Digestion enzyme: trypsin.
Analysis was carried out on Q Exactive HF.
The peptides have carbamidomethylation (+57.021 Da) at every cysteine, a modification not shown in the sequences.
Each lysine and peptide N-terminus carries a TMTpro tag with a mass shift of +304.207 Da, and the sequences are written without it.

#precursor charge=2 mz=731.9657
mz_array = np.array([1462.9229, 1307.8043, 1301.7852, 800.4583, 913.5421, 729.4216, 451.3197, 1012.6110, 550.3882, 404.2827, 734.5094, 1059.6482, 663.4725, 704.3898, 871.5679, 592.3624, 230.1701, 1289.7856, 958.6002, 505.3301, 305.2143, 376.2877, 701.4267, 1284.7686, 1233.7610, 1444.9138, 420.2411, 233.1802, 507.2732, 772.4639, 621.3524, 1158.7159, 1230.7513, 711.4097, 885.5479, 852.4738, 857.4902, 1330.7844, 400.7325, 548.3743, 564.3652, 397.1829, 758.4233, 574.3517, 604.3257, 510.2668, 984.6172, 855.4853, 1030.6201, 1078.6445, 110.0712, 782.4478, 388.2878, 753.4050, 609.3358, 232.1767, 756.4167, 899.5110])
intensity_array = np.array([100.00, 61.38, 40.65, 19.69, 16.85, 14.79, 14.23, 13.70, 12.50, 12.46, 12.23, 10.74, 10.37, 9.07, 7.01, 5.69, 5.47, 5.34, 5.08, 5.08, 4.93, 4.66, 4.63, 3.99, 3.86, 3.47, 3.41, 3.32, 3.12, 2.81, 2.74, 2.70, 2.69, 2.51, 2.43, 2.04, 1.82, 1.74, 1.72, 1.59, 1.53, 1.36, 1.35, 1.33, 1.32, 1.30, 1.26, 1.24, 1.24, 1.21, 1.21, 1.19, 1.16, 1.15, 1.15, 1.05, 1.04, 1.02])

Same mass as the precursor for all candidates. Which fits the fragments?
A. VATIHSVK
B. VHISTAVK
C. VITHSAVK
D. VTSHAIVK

Candidate D: VTSHAIVK. Count the b and y ions that match: 6 for A, 6 for B, 6 for C and 15 for D.

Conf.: very high, 99%
Identified fragments: 110.0712 [Imm-H], 305.2143 [intact tag], 376.2877 [a1], 397.1829 [internal TSHA], 400.7325 [b5++], 404.2827 [b1], 451.3197 [y1], 505.3301 [b2], 550.3882 [y2], 564.3652 [a3], 574.3517 [b3-H2O], 592.3624 [b3], 663.4725 [y3], 701.4267 [a4], 711.4097 [b4-H2O], 729.4216 [b4], 734.5094 [y4], 772.4639 [a5], 782.4478 [b5-H2O], 800.4583 [b5], 871.5679 [y5], 885.5479 [a6], 913.5421 [b6], 958.6002 [y6], 984.6172 [a7], 1012.6110 [b7], 1059.6482 [y7], 1462.9229 [parent]